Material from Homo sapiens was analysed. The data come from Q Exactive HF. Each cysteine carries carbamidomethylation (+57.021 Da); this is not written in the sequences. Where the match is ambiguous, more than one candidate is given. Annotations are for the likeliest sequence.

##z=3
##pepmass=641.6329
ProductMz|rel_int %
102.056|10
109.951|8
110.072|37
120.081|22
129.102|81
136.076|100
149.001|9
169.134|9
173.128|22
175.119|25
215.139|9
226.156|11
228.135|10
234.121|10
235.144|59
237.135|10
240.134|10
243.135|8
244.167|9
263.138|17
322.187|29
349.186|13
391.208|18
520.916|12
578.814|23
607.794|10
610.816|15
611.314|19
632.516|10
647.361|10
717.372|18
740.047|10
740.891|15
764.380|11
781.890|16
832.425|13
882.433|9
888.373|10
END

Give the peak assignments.
175.12,y1
322.19,y2
263.14,b2
391.21,y3-H3PO4
647.36,y5-H3PO4
610.82,y10-H3PO4++
717.37,y12-H3PO4++
781.89,y13-H3PO4++
235.14,a2
102.06,E immonium
120.08,F immonium
136.08,Y immonium
611.31,y10-H3PO4++ M+1

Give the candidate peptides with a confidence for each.
VYENVGLM(+15.99)QQQKS(+79.97)FR, 0.99